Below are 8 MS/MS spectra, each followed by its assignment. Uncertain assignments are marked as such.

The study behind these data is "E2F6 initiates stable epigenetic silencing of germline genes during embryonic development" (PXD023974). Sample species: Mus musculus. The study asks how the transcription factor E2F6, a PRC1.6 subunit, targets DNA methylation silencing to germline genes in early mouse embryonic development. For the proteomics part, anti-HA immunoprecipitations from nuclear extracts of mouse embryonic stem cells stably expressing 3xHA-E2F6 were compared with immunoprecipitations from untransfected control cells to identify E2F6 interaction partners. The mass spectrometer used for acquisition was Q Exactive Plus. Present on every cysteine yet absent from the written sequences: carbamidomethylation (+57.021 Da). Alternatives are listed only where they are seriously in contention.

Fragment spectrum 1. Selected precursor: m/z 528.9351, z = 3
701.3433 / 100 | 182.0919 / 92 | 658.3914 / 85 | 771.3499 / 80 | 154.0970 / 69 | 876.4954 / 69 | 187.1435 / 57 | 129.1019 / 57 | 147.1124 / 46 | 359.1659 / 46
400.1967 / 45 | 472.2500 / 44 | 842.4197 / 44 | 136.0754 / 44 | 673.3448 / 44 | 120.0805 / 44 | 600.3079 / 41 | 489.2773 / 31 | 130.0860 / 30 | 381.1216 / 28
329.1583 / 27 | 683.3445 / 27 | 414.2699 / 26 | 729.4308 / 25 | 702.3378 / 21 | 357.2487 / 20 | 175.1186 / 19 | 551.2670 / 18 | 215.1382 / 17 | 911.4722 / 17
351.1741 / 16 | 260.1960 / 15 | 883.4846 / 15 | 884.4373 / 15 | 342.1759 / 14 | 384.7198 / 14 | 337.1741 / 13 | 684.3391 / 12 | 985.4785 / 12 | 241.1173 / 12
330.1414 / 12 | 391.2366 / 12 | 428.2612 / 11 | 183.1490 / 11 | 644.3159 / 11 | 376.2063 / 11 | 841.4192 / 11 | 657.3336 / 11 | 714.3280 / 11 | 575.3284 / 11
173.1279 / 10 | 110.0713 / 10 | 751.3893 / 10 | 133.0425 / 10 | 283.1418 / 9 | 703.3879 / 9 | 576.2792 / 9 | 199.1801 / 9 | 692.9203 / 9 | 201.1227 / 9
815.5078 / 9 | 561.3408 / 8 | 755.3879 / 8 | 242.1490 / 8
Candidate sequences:
  RSDLQTLGYCMLK [99%]
Calculated mass: 1583.7800 Da
Source protein: Serine/threonine-protein kinase VRK3 (Vrk3, Q8K3G5)
Measured neutral mass: 1583.783 Da
Fragment ions:
y1-H2O+	129.1019
y1-NH3+	130.0860
imm C(cam)	133.0425
imm Y	136.0754
y1+	147.1124
y2+	260.1960
b6-H2O++	342.1759
b3+	359.1659
int GYC	381.1216
y3+	391.2366
b4+	472.2500
y4+	551.2670
b5+	600.3079
b6-H2O+	683.3445
b6-H2O+ 13C	684.3391
y5+	714.3280
y6+	771.3499
y7+	884.4373
y8+	985.4785

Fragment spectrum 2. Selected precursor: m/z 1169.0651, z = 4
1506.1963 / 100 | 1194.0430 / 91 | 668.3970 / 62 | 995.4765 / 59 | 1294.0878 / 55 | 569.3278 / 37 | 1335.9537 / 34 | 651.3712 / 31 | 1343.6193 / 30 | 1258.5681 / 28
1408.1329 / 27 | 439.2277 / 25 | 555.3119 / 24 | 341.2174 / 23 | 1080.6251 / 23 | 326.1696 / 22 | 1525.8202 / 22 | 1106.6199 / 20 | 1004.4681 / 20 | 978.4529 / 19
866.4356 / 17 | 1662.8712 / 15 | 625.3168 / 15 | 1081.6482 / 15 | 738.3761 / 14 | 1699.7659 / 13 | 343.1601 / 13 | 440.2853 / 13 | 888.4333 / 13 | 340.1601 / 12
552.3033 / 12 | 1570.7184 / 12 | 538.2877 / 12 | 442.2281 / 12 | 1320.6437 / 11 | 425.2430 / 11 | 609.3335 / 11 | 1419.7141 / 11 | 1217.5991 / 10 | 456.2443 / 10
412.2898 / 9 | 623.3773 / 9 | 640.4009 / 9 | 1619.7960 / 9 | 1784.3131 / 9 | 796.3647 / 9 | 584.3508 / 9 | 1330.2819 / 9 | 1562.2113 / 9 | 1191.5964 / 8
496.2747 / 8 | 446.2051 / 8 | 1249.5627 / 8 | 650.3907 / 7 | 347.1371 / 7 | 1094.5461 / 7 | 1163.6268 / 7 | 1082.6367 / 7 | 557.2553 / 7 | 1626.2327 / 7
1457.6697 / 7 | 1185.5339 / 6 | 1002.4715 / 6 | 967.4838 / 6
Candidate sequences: none found
Measured neutral mass: 4672.231 Da

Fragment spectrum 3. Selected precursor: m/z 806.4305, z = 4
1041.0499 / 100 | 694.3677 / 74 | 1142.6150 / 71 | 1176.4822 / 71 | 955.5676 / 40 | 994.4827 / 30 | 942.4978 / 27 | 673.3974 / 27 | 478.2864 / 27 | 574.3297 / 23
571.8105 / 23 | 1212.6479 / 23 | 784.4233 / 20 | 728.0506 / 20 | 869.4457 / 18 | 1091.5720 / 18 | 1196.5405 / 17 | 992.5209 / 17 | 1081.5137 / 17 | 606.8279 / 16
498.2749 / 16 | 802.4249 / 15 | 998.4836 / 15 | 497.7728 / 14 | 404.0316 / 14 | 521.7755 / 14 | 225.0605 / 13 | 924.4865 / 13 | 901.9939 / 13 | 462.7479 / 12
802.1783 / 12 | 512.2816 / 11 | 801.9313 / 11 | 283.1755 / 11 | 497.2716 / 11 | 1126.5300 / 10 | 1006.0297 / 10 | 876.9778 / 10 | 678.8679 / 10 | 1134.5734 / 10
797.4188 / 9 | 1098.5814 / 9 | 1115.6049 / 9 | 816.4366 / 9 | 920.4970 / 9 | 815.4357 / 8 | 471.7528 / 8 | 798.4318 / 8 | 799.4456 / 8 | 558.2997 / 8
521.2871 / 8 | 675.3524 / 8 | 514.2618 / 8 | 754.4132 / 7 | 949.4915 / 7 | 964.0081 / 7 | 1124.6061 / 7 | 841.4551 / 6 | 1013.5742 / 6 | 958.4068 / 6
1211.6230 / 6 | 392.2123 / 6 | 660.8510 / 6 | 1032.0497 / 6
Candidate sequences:
  SSQVRPVSTVTPGSSGKGANLPCPGKVGSAALR [99%]
Calculated mass: 3221.6939 Da
Source protein: Treacle protein (Tcof1, O08784)
Measured neutral mass: 3221.693 Da
Fragment ions:
int PGK	283.1755
b9-H2O++	462.7479
b9++	471.7528
y10++	478.2864
b10-H2O++	512.2816
int PGSSGK	514.2618
b10++	521.2871
b5+	558.2997
b11++	571.8105
y6+	574.3297
y12++	606.8279
y7+	673.3974
y22+++	694.3677
y23+++	728.0506
b7+	754.4132
y16++	784.4233
p-H2O++++	801.9313
p-NH3++++	802.1783
p-NH3++++ 13C	802.4249
b8+	841.4551
y18++	876.9778
y19++	920.4970
b9-H2O+	924.4865
b9+	942.4978
b20++	949.4915
y10+	955.5676
y20++	964.0081
y21++	992.5209
b21++	1006.0297
y22-H2O++	1032.0497
y22++	1041.0499
y23++	1091.5720
y11+	1115.6049
b11-H2O+	1124.6061
b23++	1134.5734
b11+	1142.6150
y12+	1212.6479

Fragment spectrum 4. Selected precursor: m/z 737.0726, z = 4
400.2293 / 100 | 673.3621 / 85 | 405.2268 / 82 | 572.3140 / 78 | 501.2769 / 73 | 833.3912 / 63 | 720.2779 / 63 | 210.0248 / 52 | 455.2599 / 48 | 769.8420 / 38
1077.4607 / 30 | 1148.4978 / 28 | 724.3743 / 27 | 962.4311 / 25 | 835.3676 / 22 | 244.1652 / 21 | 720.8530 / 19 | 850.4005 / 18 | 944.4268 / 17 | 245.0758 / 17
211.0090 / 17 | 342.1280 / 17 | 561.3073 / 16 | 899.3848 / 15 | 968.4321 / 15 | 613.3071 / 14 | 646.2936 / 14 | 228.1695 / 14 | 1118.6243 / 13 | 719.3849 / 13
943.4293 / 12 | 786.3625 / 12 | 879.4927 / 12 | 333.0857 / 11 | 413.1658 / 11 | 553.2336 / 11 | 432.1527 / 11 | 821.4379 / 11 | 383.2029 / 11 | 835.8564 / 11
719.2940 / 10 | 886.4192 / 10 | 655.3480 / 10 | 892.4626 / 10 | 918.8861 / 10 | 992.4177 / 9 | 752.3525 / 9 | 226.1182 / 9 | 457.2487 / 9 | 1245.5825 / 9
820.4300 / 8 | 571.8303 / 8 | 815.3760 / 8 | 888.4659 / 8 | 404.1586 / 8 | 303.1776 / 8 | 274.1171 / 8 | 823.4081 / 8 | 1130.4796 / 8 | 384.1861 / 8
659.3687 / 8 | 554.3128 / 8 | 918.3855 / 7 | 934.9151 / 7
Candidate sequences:
  VKSGT[Phospho]PPRPGS[Phospho]VTNMQADECTATPQR [55%]
  VKS[Phospho]GTPPRPGS[Phospho]VTNMQADECTATPQR [40%]
Source protein: Serine/arginine repetitive matrix protein 2 (Srrm2, Q8BTI8)
Measured neutral mass: 2944.261 Da
Fragment ions for the first candidate:
int PQ	226.1182
b2+	228.1695
int DE	245.0758
y2+	303.1776
y3-NH3+	383.2029
y3+	400.2293
b5-H3PO4+	455.2599
y4+	501.2769
b5+	553.2336
y5+	572.3140
b12-H3PO4++	613.3071
y6-H2O+	655.3480
y6+	673.3621
b14-H3PO4++	720.8530
b14++	769.8420
b15-H3PO4++	786.3625
y7-H2O+	815.3760
y7+	833.3912
b15++	835.3676
b15++ 13C	835.8564
b16-H3PO4++	850.4005
b8-NH3+	886.4192
b16++	899.3848
b17++	934.9151
b18-H3PO4++	943.4293
y8-H2O+	944.4268
y8+	962.4311
b18++	992.4177
y9+	1077.4607
y10-H2O+	1130.4796
y10+	1148.4978

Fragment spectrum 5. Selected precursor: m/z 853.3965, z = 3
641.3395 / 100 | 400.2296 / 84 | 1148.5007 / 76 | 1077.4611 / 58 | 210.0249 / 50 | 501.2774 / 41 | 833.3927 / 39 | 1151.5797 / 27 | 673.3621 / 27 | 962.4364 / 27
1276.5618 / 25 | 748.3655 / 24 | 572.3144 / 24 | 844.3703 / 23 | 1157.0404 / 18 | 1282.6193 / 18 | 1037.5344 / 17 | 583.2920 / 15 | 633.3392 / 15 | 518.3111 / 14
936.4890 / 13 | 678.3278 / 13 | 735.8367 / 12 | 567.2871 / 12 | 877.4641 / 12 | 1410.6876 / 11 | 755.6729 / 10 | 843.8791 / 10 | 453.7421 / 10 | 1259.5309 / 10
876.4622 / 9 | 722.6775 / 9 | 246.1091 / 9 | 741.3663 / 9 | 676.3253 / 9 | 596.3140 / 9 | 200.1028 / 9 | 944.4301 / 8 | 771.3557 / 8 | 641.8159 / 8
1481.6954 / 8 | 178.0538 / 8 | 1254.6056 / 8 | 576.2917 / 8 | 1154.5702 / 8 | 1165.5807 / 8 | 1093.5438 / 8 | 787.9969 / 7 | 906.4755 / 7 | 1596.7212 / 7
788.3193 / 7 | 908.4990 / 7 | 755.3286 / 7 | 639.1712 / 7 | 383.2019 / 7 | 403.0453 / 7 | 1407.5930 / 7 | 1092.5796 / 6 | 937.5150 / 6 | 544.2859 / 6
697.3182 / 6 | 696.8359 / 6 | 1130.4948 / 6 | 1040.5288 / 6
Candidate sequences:
  SGTPPRPGSVTNMQADECTATPQR [99%]
Calculated mass: 2557.1649 Da
Source protein: Serine/arginine repetitive matrix protein 2 (Srrm2, Q8BTI8)
Measured neutral mass: 2557.168 Da
Fragment ions:
int QA	200.1028
b3+	246.1091
y3-NH3+	383.2019
y3+	400.2296
y4+	501.2774
b12-H2O++	567.2871
y5+	572.3144
b12++	576.2917
b6+	596.3140
b13++	641.8159
y6+	673.3621
b14-H2O++	696.8359
b15++	741.3663
y7+	833.3927
a10+	908.4990
b10+	936.4890
y8-H2O+	944.4301
y8+	962.4364
b11+	1037.5344
y9+	1077.4611
y10-H2O+	1130.4948
y10+	1148.5007
b12+	1151.5797
y21++	1157.0404
y11-NH3+	1259.5309
y11+	1276.5618
b13+	1282.6193
y12+	1407.5930
b14+	1410.6876

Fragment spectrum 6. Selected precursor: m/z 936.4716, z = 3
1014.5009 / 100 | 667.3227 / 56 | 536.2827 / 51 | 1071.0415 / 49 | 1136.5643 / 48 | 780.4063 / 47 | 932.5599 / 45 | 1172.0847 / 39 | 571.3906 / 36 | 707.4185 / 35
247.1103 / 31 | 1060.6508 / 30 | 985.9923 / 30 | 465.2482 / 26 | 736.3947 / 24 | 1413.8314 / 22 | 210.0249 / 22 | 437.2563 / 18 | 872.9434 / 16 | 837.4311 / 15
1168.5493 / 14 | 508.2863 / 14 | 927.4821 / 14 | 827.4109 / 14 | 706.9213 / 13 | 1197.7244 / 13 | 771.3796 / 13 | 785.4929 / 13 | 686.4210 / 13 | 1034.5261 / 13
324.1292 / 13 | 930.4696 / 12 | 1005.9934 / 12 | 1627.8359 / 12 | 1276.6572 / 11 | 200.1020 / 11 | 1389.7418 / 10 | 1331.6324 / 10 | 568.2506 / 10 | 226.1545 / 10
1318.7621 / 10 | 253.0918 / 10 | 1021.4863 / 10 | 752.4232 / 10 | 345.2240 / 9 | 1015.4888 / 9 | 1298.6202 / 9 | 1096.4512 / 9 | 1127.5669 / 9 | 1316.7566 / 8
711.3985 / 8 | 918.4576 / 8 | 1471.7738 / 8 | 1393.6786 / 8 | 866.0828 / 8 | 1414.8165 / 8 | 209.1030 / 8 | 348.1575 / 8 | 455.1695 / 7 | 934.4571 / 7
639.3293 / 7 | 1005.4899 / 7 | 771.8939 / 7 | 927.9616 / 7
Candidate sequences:
  VLDHAMIGPEGTDNCHKFVDILGLR [99%]
Calculated mass: 2806.3895 Da
Source protein: Beta-catenin-like protein 1 (Ctnnbl1, Q9CWL8)
Measured neutral mass: 2806.393 Da
Fragment ions:
int HA	209.1030
int DH	253.0918
int DHA	324.1292
y3+	345.2240
a4+	437.2563
int DHAM	455.1695
b4+	465.2482
a5+	508.2863
b5+	536.2827
y5+	571.3906
a6+	639.3293
b6+	667.3227
y6+	686.4210
y12++	736.3947
a7+	752.4232
b7+	780.4063
y7+	785.4929
y22+++	827.4109
b8+	837.4311
y15++	872.9434
p-H2O+++	930.4696
y8+	932.5599
y17++	985.9923
y18-H2O++	1005.4899
y18-NH3++	1005.9934
y18++	1014.5009
y9+	1060.6508
y19++	1071.0415
y20-H2O++	1127.5669
y20++	1136.5643
y21++	1172.0847
y10+	1197.7244
y12+	1471.7738

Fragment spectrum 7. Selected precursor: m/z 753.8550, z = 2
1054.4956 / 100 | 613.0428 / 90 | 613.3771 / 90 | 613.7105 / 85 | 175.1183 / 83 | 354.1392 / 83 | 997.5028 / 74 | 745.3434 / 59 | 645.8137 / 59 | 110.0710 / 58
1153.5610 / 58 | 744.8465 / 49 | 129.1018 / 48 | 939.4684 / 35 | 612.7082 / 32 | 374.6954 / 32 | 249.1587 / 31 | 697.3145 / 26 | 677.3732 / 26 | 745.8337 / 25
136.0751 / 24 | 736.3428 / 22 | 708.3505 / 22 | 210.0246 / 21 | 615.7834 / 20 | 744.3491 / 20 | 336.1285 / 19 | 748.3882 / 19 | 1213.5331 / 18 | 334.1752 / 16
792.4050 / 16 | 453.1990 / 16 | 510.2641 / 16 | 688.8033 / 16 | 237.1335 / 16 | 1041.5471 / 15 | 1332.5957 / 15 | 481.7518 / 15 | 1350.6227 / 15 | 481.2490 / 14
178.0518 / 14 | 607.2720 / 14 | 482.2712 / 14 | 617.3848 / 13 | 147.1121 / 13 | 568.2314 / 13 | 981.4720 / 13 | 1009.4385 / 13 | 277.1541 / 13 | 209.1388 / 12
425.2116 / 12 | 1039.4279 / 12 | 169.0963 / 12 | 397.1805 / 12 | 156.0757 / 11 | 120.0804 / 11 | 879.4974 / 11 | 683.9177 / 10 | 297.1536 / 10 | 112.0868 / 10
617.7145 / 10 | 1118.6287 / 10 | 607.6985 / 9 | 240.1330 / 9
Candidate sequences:
  TDHVDFDICTKR [99%]
Calculated mass: 1505.6933 Da
Source protein: Msx2-interacting protein (Spen, Q62504)
Measured neutral mass: 1505.695 Da
Fragment ions:
imm H	110.0710
imm R-NH3	112.0868
imm F	120.0804
y1+	175.1183
int HV-CO	209.1388
int HV	237.1335
b3-H2O+	336.1285
b3+	354.1392
b5+	568.2314
y10++	645.8137
y5+	677.3732
p-H2O++	744.8465
p-NH3++	745.3434
p-NH3++ 13C	745.8337
y6+	792.4050
y7+	939.4684
y8+	1054.4956
y9+	1153.5610

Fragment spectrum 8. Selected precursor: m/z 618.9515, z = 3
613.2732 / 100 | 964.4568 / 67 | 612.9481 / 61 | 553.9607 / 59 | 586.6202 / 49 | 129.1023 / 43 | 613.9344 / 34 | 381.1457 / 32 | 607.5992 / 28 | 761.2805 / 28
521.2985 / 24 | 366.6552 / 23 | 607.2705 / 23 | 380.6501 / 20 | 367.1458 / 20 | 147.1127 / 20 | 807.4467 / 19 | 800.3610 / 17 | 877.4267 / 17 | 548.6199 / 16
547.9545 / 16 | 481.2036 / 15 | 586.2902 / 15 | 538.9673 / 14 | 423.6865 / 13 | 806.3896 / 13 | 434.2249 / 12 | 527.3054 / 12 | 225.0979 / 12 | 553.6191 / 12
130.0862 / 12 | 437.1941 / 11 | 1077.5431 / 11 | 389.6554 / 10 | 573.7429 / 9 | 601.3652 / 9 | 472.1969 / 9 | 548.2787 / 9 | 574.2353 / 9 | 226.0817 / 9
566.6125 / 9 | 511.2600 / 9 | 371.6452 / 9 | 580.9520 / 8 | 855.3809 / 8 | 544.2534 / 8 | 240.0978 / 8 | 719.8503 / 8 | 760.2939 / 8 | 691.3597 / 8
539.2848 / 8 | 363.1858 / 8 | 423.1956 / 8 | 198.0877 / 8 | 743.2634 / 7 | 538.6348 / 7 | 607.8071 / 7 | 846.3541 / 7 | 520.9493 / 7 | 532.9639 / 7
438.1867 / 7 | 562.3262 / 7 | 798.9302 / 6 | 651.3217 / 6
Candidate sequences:
  QQCHSHISADEKASEK [99%]
Calculated mass: 1853.8326 Da
Source protein: MAX gene-associated protein (Mga, A2AWL7)
Measured neutral mass: 1853.833 Da
Fragment ions:
y1-H2O+	129.1023
y1-NH3+	130.0862
y1+	147.1127
int HS	225.0979
b2-NH3+	240.0978
y3+	363.1858
b6-H2O++	380.6501
b6-NH3++	381.1457
b6++	389.6554
y4+	434.2249
b7-H2O++	437.1941
b8-NH3++	481.2036
y5+	562.3262
b10-H2O++	573.7429
b10-NH3++	574.2353
y11++	607.8071
p-H2O+++	612.9481
p-NH3+++	613.2732
y12++	651.3217
y6+	691.3597
y13++	719.8503
b6-H2O+	760.2939
b6-NH3+	761.2805
y7+	806.3896
b15-NH3++	846.3541
y15-NH3++	855.3809
y8+	877.4267
y9+	964.4568
y10+	1077.5431